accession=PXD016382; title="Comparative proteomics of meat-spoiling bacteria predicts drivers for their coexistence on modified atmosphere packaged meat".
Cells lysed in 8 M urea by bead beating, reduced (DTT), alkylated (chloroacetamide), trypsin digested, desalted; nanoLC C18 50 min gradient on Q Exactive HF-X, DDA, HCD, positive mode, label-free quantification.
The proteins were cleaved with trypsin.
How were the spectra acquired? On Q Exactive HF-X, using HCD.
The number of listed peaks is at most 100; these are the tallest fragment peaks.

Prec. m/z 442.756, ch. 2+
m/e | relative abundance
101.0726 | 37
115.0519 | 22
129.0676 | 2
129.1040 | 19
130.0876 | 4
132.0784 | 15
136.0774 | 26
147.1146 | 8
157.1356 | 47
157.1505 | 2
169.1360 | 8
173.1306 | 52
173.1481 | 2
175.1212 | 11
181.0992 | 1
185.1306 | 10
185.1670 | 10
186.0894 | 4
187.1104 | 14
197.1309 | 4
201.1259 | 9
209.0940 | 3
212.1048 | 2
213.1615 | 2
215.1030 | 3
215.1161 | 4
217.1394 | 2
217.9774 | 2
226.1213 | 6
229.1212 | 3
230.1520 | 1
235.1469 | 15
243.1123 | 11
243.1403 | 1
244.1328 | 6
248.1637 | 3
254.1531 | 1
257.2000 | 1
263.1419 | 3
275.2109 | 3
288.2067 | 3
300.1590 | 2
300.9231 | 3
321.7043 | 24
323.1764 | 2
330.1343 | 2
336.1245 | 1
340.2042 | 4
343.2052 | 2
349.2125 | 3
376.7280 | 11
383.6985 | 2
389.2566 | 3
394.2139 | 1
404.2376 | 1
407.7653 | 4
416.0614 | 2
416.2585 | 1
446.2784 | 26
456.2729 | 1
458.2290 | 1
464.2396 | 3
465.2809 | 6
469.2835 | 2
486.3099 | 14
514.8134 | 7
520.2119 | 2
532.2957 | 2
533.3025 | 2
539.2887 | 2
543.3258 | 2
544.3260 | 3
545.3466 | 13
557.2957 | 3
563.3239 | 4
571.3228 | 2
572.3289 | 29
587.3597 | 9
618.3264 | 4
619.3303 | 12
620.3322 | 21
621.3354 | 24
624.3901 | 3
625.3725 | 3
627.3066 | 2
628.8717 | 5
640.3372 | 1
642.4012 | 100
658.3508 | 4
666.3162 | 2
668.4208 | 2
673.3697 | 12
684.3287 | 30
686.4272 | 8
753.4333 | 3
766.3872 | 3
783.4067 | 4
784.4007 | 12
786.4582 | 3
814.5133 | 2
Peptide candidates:
- GGQPVGTLR, probability 99%
Calculated mass: 883.4876 Da
Bond coverage: 7 of 8
Order taken from the database: none
Annotation: 101.0726 -> imm(Q); 115.0519 -> b2+; 175.1212 -> y1+; 215.1161 -> a3+; 243.1123 -> b3+; 254.1531 -> internal PVG; 288.2067 -> y2+; 321.7043 -> y6++; 376.7280 -> y7-H2O++; 389.2566 -> y3+; 446.2784 -> y4+; 545.3466 -> y5+; 624.3901 -> y6-H2O+; 625.3725 -> y6-NH3+; 642.4012 -> y6+; 753.4333 -> y7-NH3+
Looks chimeric with: ALDVDKVTPNKK, 3+, precursor 443.26. Ions: 147.1146 -> y1+; 185.1306 -> b2+; 275.2109 -> y2+; 300.1590 -> b3+; 486.3099 -> y4+; 587.3597 -> y5+; 686.4272 -> y6+